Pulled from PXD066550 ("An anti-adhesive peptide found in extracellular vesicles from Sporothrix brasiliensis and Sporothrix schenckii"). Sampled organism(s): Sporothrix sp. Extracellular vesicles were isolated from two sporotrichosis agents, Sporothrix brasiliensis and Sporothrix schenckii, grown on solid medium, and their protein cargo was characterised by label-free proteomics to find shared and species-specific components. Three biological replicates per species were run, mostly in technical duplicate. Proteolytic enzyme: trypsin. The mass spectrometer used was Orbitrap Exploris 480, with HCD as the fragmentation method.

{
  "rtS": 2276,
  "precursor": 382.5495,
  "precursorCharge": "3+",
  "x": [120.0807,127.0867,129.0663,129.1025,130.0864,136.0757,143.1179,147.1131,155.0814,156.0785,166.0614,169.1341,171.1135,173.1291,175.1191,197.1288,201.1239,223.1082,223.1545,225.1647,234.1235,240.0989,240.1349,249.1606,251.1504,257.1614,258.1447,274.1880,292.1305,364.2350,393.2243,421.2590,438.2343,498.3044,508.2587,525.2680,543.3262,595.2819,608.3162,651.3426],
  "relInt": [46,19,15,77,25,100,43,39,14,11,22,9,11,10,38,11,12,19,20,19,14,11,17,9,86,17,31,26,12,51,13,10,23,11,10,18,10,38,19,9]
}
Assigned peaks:
147.11: y1 +K
438.23: y3 +YQ
525.27: y4 +S
251.15: b2 +IH
364.24: b3 +I
129.10: y1-H2O
130.09: y1-NH3
257.16: y2-H2O
258.14: y2-NH3
223.15: a2
143.12: internal LG-CO
171.11: internal LG
292.13: internal YQ
421.26: internal HILG
136.08: immonium Y
Possible identities:
1) IHILGSSYQK, high
Elemental formula: C52H84N14O15
Theoretical neutral mass: 1144.6241 Da
Precursor error: +2.3 ppm
Share of listed intensity explained: 57%
Observed mass: 1144.627 Da
Residues the ladder does not order: I1-H2, L4-S6, Y8-Q9